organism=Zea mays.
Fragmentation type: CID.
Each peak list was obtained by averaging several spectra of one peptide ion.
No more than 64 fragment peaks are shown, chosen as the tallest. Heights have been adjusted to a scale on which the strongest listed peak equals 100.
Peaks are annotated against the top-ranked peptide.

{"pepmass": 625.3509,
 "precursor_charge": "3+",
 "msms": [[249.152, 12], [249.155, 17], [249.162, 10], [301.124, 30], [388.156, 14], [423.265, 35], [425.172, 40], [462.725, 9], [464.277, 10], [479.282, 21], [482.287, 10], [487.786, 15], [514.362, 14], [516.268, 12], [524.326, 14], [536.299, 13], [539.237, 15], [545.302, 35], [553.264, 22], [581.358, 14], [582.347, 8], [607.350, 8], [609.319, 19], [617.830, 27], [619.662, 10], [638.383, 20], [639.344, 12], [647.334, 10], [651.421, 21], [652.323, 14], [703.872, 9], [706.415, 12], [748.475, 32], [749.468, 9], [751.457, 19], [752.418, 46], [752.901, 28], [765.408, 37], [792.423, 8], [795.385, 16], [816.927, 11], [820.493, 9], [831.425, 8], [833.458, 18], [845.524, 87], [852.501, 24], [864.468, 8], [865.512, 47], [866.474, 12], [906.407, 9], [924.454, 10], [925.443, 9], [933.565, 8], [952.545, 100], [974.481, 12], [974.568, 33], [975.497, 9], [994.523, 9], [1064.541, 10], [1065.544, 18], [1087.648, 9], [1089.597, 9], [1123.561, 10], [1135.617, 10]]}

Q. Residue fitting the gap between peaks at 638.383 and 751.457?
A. That is a gap of 113.074, so it matches leucine or isoleucine (L/I) (residue mass 113.084).

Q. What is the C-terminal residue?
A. H = histidine.

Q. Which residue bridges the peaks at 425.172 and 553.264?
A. The difference is 128.092, which corresponds to lysine (K), residue mass 128.095.

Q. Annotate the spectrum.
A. 425.172 (y4), 553.264 (y5 +K), 795.385 (y7 +EI), 1123.561 (y10 +TVQ), 647.334 (y12^2+ +GL), 703.872 (y13^2+ +L), 816.927 (y15^2+ +EP), 581.358 (b5), 638.383 (b6 +G), 751.457 (b7 +L), 852.501 (b8 +T), 906.407 (y8-NH3), 864.468 (y16-H2O^2+), 933.565 (b9-H2O), 619.662 (precursor-NH3^3+), 482.287 (int(PLGLT))

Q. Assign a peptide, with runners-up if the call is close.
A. {"KLEPLGLTVQEIKPDGH": 0.99}

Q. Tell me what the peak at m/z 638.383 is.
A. The ion b6 accounts for m/z 638.383: the first 6 residues (KLEPLG), charge 1+.

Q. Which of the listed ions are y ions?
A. y4, y5, y7, y10, y12, y13 and y15.

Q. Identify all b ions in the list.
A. b5, b6, b7 and b8.